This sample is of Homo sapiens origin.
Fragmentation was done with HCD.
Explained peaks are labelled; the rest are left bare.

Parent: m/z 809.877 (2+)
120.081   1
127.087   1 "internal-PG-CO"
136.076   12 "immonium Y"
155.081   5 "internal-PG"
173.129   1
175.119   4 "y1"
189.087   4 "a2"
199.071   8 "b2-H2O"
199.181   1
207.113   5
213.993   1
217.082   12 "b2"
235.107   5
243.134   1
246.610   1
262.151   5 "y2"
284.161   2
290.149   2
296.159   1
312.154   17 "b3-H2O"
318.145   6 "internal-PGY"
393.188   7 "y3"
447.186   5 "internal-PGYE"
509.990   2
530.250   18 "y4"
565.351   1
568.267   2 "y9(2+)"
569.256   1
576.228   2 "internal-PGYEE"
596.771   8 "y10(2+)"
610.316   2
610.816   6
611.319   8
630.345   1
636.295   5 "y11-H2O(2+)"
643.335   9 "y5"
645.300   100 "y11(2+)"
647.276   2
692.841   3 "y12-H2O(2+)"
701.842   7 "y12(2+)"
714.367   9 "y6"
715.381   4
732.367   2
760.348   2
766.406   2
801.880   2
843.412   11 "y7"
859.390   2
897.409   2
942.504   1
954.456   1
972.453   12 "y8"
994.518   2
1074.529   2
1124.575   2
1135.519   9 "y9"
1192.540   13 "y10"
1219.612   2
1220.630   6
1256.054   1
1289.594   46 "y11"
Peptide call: DTLPGYEEALHMSR (high)
PTMs: none; Formula: C69H107N19O24S; Monoisotopic mass: 1617.7457 Da; Bonds covered: 12 of 13; From protein: Transmembrane protein 52B (TMEM52B, Q4KMG9); Taxon: Homo sapiens; Stretches of unproven order: D1-T2